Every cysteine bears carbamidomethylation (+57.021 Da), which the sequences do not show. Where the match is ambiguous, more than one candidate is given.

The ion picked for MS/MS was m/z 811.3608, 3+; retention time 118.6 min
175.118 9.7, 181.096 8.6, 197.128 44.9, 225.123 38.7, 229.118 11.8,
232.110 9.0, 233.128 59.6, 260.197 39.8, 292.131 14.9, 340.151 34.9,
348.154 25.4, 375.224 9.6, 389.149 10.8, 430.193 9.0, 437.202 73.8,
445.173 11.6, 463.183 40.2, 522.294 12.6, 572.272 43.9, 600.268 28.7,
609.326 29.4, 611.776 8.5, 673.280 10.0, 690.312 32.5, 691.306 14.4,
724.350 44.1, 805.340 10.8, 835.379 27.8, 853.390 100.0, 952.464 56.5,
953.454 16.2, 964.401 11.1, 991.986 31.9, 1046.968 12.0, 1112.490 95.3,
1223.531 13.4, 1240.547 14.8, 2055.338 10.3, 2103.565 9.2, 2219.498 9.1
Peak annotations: y2 +LK at 260.197 | y3 +D at 375.224 | y4 +F at 522.294 | y5 +S at 609.326 | y6 +D at 724.350 | y7 +E at 853.390 | y8 +V at 952.464 | y9 +C at 1112.490 | y10 +Q at 1240.547 | y17²⁺ at 1046.968 | b2 +[Gln->pyro-Glu]-QL at 225.123 | b3 +D at 340.151 | b4 +P at 437.202 | b5 +Y at 600.268 | y7-H2O at 835.379 | y10-NH3 at 1223.531 | y10-H2O²⁺ at 611.776 | a2 at 197.128 | a5 at 572.272 | internal LD at 229.118 | internal YQ at 292.131 | internal PYS at 348.154 | internal CVE at 389.149 | internal SDLN at 430.193 | internal DPYS at 463.183 | internal PYSDLN at 690.312
What it could be:
1) [Gln->pyro-Glu]-QLDPYSDLNYQCVEDSFDLK [high, 99%]
Elemental formula: C107H154N24O39S; Error: +3.3 ppm; Matched intensity: 80%; Backbone bonds with an ion: 13 of 19; Source protein: Protein TraC (traC, P18004); Taxon: Escherichia coli; Order not fixed by the main ion series: Q1-L2, S6-Y10, L19-K20

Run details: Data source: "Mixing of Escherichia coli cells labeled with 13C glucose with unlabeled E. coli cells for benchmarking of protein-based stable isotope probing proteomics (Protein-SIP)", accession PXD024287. Sample source (organism): Escherichia coli. Conditions of this sample: strain: K-12; material: cell pellet; medium: M9 minimal medium with glucose. The sample was digested using trypsin. Acquisition details: instrument Q Exactive Plus, fragmentation HCD.